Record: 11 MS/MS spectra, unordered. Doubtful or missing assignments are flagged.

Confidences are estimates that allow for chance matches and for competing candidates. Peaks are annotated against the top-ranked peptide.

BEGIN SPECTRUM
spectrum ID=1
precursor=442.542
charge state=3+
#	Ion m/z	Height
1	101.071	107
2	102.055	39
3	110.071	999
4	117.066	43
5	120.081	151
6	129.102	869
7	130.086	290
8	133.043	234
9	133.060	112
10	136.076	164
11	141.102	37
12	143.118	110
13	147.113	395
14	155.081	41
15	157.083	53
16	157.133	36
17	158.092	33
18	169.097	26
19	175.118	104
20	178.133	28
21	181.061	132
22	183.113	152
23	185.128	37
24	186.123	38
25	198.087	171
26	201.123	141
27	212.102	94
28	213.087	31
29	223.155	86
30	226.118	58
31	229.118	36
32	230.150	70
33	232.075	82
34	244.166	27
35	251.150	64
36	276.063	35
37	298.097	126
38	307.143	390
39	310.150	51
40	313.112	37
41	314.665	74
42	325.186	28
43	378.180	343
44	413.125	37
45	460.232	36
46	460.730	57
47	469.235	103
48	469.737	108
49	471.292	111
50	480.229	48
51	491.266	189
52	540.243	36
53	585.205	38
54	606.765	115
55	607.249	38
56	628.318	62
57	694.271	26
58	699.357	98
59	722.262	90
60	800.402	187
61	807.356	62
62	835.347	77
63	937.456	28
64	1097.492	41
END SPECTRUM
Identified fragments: y1 +K (147.113); y2 +P (244.166); y5++ +QC(cam)S (310.150); y7 +DT (835.347); y9++ +ML (540.243); b3 +VFM (378.180); b4 +L (491.266); y1-H2O (129.102); y1-NH3 (130.086); imm(Q) (101.071); imm(F) (120.081); imm(C(cam)) (133.043)
Match: VFMLDTQC(cam)SPK
Confidence in the match: good
Other possibilities: none

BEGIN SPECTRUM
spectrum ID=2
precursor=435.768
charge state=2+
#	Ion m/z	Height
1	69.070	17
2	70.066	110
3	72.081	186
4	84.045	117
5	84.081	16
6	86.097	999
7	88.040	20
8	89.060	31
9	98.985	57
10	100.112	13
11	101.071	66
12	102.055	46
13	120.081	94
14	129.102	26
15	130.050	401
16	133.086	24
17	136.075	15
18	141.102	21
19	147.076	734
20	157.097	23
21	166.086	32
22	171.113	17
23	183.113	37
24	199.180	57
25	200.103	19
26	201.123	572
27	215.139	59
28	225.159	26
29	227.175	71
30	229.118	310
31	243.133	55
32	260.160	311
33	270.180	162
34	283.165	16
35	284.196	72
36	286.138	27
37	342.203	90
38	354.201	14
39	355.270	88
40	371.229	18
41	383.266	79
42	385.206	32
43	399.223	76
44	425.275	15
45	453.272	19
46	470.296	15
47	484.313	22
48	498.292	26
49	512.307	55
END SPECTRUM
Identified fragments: y1 +Q (147.076); y2 +L (260.160); b2 +DL (229.118); b3 +I (342.203); b5 +LG (512.307); y1-NH3 (130.050); y2-NH3 (243.133); y4-NH3 (399.223); a1 (88.040); a2 (201.123); a5 (484.313); internal GV-CO (129.102); internal GV (157.097); internal LG (171.113); internal LI-CO (199.180); internal LI (227.175); internal LGV (270.180); internal ILG (284.196); internal ILGV (383.266); imm(V) (72.081); imm(Q-NH3) (84.045); imm(L/I) (86.097); imm(Q) (101.071)
Match: DLILGVLQ
Confidence in the match: good
Other possibilities: none

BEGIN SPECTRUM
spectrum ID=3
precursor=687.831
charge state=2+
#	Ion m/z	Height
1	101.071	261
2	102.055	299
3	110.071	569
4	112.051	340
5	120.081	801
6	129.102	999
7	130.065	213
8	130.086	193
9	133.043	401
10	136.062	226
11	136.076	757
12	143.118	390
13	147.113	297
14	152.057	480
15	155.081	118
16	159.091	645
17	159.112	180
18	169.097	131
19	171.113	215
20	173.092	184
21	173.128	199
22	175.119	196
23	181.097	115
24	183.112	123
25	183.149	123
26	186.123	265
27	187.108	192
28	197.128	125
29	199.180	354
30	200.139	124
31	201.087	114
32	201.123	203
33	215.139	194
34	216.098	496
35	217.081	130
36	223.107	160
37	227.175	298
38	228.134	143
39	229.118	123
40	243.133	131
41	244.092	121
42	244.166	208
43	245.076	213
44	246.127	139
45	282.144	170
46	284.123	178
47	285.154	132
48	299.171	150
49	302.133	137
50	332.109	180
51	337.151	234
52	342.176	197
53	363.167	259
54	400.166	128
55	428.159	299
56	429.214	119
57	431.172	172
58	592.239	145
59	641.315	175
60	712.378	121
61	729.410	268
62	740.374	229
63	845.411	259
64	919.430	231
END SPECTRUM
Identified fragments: y3 +HVS (342.176); y6 +GLE (641.315); y8 +GF (845.411); b2 +VS (187.108); b3 +D (302.133); b4 +E (431.172); b2-H2O (169.097); b3-H2O (284.123); a2 (159.112); imm(E) (102.055); imm(H) (110.071); imm(F) (120.081)
Match: VSDEVGFGLEHVS
Confidence in the match: fair
Other possibilities: none

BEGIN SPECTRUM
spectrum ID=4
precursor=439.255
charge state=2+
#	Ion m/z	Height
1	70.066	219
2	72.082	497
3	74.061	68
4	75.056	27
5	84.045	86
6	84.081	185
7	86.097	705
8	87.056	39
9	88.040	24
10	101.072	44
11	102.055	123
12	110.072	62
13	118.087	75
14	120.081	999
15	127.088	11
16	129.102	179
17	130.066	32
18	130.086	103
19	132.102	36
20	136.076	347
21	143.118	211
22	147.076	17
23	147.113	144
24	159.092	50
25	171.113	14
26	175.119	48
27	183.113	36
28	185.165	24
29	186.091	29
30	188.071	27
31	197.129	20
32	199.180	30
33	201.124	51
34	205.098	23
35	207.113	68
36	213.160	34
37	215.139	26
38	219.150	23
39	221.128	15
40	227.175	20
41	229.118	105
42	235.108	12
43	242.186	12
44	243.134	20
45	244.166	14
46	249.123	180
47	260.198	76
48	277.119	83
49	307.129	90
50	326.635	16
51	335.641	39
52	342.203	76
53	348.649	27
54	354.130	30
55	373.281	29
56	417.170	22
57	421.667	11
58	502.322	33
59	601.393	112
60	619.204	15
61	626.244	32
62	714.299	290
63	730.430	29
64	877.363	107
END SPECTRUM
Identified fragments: y1 +K (147.113); y2 +L (260.198); y3 +L (373.281); y4 +E (502.322); y5 +V (601.393); y6 +E (730.430); b2 +FE (277.119); y1-H2O (129.102); y1-NH3 (130.086); y2-H2O (242.186); a2 (249.123); internal LL-CO (199.180); internal EV-CO (201.124); internal EL-CO (215.139); internal LL (227.175); internal EV (229.118); internal EL (243.134); internal VEL (342.203); imm(V) (72.082); imm(E-H2O) (84.045); imm(K-NH3) (84.081); imm(L/I) (86.097); imm(E) (102.055); imm(F) (120.081)
Match: FEVELLK
Confidence in the match: good
Other possibilities: none

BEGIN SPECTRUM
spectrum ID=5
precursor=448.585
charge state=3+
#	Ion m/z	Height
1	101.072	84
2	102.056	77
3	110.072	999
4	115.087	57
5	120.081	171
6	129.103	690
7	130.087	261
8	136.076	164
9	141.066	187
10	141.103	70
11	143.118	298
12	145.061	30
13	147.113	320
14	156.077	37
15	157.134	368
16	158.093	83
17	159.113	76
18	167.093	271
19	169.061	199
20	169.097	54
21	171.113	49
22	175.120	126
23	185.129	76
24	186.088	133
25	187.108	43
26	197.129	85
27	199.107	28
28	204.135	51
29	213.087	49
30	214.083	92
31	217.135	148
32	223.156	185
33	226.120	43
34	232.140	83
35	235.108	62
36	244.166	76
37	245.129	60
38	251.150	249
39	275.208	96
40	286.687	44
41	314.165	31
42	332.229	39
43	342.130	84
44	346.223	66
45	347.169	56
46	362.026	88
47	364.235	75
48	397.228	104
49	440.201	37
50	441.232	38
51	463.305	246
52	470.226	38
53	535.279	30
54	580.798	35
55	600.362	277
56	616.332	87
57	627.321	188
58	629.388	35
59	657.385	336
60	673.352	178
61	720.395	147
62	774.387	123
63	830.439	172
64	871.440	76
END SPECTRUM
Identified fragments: y1 +K (147.113); y2 +K (275.208); y5 +PED (616.332); y7++ +H(cam)A (441.232); b2 +HL (251.150); b3 +L (364.235); b4 +V (463.305); b5 +H(cam) (657.385); b9++ (535.279); y1-H2O (129.103); y1-NH3 (130.087); y3-NH3++ (187.108); b3-H2O (346.223); a2 (223.156); a5 (629.388); internal PED (342.130); internal PEDK (470.226); imm(E) (102.056); imm(H) (110.072)
Match: HLLVH(cam)APEDKK
Confidence in the match: speculative
Other possibilities: HLLVHAPED(cam)KK, speculative; HLLVHAPE(cam)DKK, speculative
Same sequence; the site is what is uncertain.

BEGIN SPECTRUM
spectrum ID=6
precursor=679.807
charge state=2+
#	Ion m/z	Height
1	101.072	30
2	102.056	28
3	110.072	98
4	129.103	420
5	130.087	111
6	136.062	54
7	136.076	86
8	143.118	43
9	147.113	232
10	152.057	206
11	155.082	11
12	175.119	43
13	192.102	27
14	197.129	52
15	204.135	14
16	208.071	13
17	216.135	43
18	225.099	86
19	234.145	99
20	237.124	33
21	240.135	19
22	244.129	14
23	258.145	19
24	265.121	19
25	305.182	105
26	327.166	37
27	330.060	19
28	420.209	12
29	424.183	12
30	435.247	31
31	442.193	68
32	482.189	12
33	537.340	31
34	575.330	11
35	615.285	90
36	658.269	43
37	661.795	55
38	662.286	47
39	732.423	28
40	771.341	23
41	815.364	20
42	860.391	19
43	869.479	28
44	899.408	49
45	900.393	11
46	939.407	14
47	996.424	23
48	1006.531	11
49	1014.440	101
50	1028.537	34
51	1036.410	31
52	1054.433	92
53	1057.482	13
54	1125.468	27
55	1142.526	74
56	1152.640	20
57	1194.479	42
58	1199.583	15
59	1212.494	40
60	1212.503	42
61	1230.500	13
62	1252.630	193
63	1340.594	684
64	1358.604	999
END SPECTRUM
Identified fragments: y1 +K (147.113); y2 +S (234.145); y3 +A (305.182); y4 +D (420.209); y6 +SE(na) (658.269); y8 +QL (899.408); y9 +D (1014.440); y10 +K (1142.526); y11++ +S (615.285); b8 (939.407); b9 +D (1054.433); b10 +A (1125.468); b11 +S (1212.503); y1-H2O (129.103); y1-NH3 (130.087); y2-H2O (216.135); y9-H2O (996.424); b3-H2O (327.166); b4-H2O (442.193); b9-H2O (1036.410); b11-H2O (1194.479); a1 (102.056); parent (1358.604); imm(Q) (101.072)
Match: ESKDQLSEDASK with a sodium ion in place of a proton (+21.982 Da); the site is not settled
Confidence in the match: good
Other possibilities: none

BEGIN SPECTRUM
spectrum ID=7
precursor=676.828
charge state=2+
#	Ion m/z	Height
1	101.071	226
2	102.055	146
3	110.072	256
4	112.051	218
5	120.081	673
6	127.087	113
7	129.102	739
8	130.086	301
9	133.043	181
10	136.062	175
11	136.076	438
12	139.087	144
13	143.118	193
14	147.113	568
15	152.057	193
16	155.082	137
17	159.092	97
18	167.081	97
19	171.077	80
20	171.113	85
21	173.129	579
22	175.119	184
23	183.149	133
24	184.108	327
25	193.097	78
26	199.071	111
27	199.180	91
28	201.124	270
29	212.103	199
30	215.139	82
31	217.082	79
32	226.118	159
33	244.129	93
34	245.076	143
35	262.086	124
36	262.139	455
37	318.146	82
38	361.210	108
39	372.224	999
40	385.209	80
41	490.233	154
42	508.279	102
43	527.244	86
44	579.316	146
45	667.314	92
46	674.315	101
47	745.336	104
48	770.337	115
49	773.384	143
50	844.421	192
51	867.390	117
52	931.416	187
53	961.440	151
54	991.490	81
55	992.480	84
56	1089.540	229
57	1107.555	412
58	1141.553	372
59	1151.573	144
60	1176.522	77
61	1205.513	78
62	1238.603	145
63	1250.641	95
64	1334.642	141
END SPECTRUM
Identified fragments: y1 +K (147.113); y4 +PGA (372.224); y7 +EED (745.336); y8 +W (931.416); y10 +PL (1141.553); y11 +P (1238.603); b2 +(cam)-GP (212.103); y1-H2O (129.102); y1-NH3 (130.086); y2-NH3 (201.124); a2 (184.108); internal PGA (226.118); internal PLWEED (770.337); imm(E) (102.055); imm(W) (159.092)
Match: (cam)-GPPLWEEDPGAK
Confidence in the match: good
Other possibilities: none

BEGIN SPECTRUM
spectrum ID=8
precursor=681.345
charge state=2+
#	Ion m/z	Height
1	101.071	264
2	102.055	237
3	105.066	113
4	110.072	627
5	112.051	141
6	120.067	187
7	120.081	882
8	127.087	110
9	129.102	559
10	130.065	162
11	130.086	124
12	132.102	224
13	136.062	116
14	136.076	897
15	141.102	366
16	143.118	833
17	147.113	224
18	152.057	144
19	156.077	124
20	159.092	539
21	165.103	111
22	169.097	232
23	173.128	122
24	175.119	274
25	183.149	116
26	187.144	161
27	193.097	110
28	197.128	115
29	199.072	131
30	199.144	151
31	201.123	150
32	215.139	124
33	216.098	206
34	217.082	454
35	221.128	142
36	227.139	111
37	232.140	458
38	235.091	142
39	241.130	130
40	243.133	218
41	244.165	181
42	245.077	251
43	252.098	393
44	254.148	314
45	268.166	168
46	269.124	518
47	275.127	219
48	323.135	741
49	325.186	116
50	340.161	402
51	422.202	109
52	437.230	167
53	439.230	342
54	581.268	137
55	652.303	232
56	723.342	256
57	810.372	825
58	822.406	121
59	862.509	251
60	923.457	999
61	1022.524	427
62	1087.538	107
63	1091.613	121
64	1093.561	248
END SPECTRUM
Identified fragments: none made
Match: not identified

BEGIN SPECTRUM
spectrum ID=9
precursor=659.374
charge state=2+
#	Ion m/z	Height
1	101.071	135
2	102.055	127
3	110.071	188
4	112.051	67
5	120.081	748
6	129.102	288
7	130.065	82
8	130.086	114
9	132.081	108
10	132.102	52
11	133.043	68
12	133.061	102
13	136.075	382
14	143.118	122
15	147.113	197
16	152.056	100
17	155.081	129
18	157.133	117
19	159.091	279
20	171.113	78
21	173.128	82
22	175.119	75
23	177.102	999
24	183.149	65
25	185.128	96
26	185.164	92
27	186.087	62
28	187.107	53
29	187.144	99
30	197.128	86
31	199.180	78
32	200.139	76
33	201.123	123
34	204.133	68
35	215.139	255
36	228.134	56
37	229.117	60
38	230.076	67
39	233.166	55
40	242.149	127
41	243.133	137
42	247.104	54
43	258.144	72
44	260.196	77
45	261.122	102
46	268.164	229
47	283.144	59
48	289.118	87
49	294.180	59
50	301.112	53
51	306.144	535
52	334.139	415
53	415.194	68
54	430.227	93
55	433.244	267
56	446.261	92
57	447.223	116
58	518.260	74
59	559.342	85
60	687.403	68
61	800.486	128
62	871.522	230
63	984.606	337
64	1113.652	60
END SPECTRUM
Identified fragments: y1 +K (147.113); y2 +L (260.196); y4 +GE (446.261); y5 +L (559.342); y6 +Q (687.403); y7 +L (800.486); y8 +A (871.522); y9 +L (984.606); y10 +E (1113.652); b2 +(cam)-FE (334.139); b3 +L (447.223); b4 +A (518.260); y1-H2O (129.102); y1-NH3 (130.086); a1 (177.102); a2 (306.144); internal LG-CO (143.118); internal LA-CO (157.133); internal LG (171.113); internal LA (185.128); internal EL-CO (215.139); internal LQ (242.149); internal EL (243.133); imm(Q) (101.071); imm(E) (102.055); imm(F) (120.081)
Match: (cam)-FELALQLGELK
Confidence in the match: fair
Other possibilities: none

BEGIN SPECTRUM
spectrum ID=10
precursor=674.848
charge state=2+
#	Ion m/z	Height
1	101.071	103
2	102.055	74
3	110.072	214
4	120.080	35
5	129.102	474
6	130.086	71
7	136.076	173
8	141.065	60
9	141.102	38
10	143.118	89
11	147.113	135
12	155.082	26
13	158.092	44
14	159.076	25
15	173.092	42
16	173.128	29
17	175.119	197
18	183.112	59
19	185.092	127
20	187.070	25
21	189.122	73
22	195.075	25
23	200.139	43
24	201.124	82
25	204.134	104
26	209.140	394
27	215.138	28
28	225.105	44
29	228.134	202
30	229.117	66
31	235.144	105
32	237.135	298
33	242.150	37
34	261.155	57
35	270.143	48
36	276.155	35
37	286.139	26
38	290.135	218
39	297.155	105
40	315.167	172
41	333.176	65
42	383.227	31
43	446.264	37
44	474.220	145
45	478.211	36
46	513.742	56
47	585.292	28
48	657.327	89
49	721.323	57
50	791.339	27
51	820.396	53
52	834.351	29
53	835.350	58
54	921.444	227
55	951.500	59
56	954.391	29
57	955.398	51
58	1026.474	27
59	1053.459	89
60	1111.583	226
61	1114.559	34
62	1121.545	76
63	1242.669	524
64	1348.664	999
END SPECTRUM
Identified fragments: y1 +K (147.113); y5 (721.323); y6 +V (820.396); y7 +T (921.444); y9 +SI (1121.545); b2 +IN (228.134); b3 +S (315.167); y1-H2O (129.102); y1-NH3 (130.086); b3-H2O (297.155); a2 (200.139)
Match: INSITVDNC(cam)K(cam)K
Confidence in the match: tentative
Other possibilities: INSITVD(cam)NC(cam)KK, speculative
Same sequence; the site is what is uncertain.

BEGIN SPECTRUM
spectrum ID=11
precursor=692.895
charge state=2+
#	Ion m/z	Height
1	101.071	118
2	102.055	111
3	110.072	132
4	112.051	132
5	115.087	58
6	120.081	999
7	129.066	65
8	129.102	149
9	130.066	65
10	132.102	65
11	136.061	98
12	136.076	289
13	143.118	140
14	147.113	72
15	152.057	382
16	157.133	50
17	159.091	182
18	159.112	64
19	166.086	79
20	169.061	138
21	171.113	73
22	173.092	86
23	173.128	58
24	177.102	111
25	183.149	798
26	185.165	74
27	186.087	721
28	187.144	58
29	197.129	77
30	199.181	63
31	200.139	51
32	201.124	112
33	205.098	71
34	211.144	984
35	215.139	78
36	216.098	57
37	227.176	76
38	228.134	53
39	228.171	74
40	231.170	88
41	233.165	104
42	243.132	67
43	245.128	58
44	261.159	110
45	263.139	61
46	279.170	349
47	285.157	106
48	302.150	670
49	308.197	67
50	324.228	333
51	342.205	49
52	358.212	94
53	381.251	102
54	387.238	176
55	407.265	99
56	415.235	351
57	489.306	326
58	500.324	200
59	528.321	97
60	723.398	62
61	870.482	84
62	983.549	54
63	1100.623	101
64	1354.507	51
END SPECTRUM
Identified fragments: none made
Match: no peptide assigned

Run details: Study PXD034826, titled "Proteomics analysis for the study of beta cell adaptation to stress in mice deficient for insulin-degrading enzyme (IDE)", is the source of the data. The sample under study is from Mus musculus. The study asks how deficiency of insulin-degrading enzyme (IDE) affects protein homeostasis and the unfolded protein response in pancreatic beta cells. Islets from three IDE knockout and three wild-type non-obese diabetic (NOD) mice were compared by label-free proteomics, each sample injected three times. The enzyme used for digestion was trypsin. Tandem mass spectra were obtained on timsTOF. Peaks come from MaxQuant's processed lists, in which most multiply charged fragments are given as 1+.